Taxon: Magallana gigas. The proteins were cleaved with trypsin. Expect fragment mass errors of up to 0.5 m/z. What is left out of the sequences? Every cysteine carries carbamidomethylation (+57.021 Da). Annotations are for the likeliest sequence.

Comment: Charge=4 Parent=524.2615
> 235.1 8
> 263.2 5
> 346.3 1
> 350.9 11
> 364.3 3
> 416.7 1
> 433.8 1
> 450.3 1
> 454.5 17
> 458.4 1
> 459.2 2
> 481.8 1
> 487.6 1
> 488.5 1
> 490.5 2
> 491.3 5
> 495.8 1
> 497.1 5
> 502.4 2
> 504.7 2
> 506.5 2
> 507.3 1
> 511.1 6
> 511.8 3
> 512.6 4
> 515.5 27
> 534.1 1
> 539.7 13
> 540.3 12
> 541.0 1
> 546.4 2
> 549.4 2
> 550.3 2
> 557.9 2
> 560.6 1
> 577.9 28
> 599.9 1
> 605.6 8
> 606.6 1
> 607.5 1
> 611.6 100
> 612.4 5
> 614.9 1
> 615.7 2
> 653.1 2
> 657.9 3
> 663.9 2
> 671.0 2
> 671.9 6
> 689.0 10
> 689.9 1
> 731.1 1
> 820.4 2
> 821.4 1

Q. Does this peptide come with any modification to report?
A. Nope.

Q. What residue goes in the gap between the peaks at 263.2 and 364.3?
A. The match is threonine (T): gap 101.1, residue mass 101.0.

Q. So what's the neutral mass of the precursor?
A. The m/z less the proton mass (1.00728), all multiplied by 4, is 2093.017 Da.

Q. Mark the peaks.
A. a2 (235.1); b2 (263.2); y7^2 (350.9); b3 (364.3); y12^3 (454.5); b4-H2O (459.2); b8^2 (502.4); y5 (515.5); y14^3 (540.3); y15^3 (577.9); y16-H2O^3 (605.6); y16^3 (611.6); b11-H2O^2 (689.0)

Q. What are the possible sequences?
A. DFTLEQLREFDGKGPEGR (confidence 99%)

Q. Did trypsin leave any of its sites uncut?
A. Missed cleavages: 2; C-terminal to R8 and K13.

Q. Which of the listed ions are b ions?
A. b2, b3 and b8.

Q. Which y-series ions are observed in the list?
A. y5, y7, y12, y14, y15 and y16.

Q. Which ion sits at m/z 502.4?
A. The signal at m/z 502.4 corresponds to b8^2, namely the first 8 residues (DFTLEQLR), charge 2+.